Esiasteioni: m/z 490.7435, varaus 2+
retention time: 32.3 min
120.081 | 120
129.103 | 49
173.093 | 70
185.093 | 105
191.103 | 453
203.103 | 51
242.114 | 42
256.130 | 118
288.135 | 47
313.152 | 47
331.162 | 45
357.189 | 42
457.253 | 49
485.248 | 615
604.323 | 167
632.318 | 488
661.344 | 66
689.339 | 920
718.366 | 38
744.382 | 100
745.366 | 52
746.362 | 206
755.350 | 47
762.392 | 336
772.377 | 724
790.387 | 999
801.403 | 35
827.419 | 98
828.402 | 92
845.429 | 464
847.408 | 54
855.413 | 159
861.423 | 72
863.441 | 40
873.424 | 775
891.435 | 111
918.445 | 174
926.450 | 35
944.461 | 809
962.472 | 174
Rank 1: REAQFGTTA
Confidence in the match: 99%
PTMs: none | Explained intensity: 68% | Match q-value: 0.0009 | Neutral mass: 979.472 Da
Interpreted peaks: 120.08 immonium F, 173.09 y2-H2O, 185.09 TT-H2O internal, 191.10 y2, 203.10 TT internal, 331.16 y4-H2O, 357.19 b3, 457.25 a4, 485.25 b4, 604.32 a5, 632.32 b5, 661.34 a6, 689.34 b6, 762.39 a7, 772.38 b7-H2O, 790.39 b7, 863.44 a8, 873.42 b8-H2O, 891.44 b8

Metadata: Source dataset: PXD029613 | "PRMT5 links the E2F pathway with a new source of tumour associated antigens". This sample is of Homo sapiens origin. Sample details: strain: HCT116; material: colon cancer cells. The peptides under study were measured in the absence of a protease digestion step. The mass spectrometer was Orbitrap Fusion Lumos.